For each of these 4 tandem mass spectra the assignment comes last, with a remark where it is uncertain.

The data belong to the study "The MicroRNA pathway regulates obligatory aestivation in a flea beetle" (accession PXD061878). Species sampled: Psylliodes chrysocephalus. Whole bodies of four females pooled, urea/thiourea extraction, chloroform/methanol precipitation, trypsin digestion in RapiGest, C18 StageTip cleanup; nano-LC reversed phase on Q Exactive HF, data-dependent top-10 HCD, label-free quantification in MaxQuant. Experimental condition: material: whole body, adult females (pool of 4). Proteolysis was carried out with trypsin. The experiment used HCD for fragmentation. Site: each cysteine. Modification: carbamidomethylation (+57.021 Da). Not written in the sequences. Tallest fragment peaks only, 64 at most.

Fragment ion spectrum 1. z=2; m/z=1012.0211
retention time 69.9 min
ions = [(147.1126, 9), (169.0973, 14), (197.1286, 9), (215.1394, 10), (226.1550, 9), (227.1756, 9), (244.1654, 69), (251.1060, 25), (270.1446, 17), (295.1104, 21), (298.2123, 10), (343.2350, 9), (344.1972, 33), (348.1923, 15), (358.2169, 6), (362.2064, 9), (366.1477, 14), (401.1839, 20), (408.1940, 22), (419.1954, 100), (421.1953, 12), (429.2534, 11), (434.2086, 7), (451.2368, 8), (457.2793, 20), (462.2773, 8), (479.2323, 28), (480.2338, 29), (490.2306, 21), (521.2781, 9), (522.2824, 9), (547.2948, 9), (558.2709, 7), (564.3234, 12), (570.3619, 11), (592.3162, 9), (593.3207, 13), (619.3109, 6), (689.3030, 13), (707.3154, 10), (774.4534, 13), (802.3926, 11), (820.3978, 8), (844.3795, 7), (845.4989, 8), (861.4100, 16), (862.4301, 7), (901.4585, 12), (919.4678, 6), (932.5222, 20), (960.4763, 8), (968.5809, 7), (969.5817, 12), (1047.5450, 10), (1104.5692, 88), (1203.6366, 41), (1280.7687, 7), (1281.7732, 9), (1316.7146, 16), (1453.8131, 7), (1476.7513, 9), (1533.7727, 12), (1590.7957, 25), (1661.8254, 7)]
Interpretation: LTFAGGCLVGDSAGFINVPK (moderate)
Fragment annotation:
y1+	147.1126
b2-H2O+	197.1286
b2+	215.1394
y2-H2O+	226.1550
y2+	244.1654
y3+	343.2350
b3-H2O+	344.1972
b3+	362.2064
y4+	457.2793
b6+	547.2948
y5+	570.3619
y12-H2O++	593.3207
b7-H2O+	689.3030
b7+	707.3154
y7+	774.4534
b8-H2O+	802.3926
b8+	820.3978
y8+	845.4989
b9-H2O+	901.4585
b9+	919.4678
y9+	932.5222
y10+	1047.5450
y11+	1104.5692
y12+	1203.6366
y13+	1316.7146
y14+	1476.7513
y15+	1533.7727
y16+	1590.7957
y17+	1661.8254

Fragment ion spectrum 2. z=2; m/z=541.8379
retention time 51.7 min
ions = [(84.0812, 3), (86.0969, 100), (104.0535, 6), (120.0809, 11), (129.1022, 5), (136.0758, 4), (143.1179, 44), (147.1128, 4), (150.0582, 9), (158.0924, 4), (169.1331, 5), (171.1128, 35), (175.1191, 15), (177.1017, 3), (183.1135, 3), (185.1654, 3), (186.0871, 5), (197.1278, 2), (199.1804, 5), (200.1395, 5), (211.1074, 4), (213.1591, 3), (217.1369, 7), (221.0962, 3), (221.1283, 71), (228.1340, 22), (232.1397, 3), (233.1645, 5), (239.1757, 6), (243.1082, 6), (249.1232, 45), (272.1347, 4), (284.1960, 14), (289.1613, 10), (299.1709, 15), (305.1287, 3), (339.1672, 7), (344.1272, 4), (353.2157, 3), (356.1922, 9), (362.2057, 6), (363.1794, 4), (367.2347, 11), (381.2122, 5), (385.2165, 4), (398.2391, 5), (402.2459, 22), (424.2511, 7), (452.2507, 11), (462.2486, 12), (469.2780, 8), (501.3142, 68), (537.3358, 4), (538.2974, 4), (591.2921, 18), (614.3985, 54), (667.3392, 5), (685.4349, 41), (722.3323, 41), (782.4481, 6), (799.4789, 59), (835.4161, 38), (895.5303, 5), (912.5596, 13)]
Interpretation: GLLNALVINR (moderate)
Fragment annotation:
imm(L/I)	86.0969
a2+	143.1179
y1-NH3+	158.0924
b2+	171.1128
y1+	175.1191
LV-CO internal	185.1654
NA internal	186.0871
LN-CO internal	200.1395
LV internal	213.1591
LN internal	228.1340
y2-NH3+	272.1347
b3+	284.1960
y2+	289.1613
LNA internal	299.1709
b4-NH3+	381.2122
y3-NH3+	385.2165
b4+	398.2391
y3+	402.2459
b5-NH3+	452.2507
b5+	469.2780
y4+	501.3142
y5+	614.3985
y6+	685.4349
y7-NH3+	782.4481
y7+	799.4789
y8-NH3+	895.5303
y8+	912.5596

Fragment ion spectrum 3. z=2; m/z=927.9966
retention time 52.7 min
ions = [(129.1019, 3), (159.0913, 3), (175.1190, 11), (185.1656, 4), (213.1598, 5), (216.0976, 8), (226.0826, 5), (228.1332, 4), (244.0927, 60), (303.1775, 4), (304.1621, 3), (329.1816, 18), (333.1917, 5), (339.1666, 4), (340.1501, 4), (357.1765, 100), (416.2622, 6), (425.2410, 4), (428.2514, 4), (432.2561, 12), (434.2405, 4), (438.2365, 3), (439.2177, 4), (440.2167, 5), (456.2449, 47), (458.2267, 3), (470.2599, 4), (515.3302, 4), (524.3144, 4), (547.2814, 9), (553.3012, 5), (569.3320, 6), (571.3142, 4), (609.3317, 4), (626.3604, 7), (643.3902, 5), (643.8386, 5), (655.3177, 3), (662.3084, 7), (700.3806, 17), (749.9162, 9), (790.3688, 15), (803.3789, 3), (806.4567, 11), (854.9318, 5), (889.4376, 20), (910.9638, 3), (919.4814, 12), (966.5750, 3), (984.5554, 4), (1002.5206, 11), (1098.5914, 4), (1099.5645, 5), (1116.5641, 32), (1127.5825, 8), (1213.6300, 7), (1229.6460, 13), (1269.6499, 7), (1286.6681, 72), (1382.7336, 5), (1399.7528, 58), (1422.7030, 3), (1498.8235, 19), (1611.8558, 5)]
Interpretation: NELVLGLNLVQDDKER (moderate)
Fragment annotation:
y1+	175.1190
LV-CO internal	185.1656
LV internal	213.1598
a2+	216.0976
b2-H2O+	226.0826
LN internal	228.1332
b2+	244.0927
y2+	304.1621
a3+	329.1816
b3-H2O+	339.1666
b3-NH3+	340.1501
b3+	357.1765
a4+	428.2514
y3+	432.2561
b4-H2O+	438.2365
b4-NH3+	439.2177
b4+	456.2449
y4+	547.2814
b5+	569.3320
y11++	643.8386
y5+	662.3084
y12++	700.3806
y13++	749.9162
y6+	790.3688
y14++	806.4567
y7+	889.4376
p-NH3++	919.4814
y8+	1002.5206
y9+	1116.5641
y10+	1229.6460
y11-NH3+	1269.6499
y11+	1286.6681
y12-NH3+	1382.7336
y12+	1399.7528
y13+	1498.8235

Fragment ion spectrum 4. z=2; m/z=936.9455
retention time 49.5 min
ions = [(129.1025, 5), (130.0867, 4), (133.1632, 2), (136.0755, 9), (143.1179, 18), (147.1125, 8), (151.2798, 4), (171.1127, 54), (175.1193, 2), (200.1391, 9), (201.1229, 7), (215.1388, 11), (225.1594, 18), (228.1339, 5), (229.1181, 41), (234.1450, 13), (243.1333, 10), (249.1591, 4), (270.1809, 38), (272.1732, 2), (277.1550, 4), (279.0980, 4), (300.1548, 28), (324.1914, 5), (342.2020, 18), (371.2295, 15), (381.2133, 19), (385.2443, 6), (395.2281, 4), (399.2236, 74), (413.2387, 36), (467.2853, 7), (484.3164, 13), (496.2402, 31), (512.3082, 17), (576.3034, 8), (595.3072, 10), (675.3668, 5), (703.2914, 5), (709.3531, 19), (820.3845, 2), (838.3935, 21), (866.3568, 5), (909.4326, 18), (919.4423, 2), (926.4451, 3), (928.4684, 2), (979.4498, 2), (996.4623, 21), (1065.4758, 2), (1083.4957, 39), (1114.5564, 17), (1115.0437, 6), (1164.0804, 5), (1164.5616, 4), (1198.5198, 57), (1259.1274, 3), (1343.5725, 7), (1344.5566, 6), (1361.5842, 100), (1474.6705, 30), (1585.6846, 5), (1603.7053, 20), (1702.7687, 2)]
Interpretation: IAVDIYDSSAENVDFSK (moderate)
Fragment annotation:
y1-H2O+	129.1025
y1-NH3+	130.0867
imm(Y)	136.0755
AV-CO internal	143.1179
y1+	147.1125
AV internal	171.1127
DI-CO internal	201.1229
DI internal	229.1181
y2+	234.1450
IY-CO internal	249.1591
IY internal	277.1550
YD internal	279.0980
a4+	371.2295
y3+	381.2133
b4+	399.2236
a5+	484.3164
y4+	496.2402
b5+	512.3082
y5+	595.3072
b6+	675.3668
y6+	709.3531
y7-H2O+	820.3845
y7+	838.3935
y8+	909.4326
y9+	996.4623
y10-H2O+	1065.4758
y10+	1083.4957
y11+	1198.5198
y12-H2O+	1343.5725
y12-NH3+	1344.5566
y12+	1361.5842
y13+	1474.6705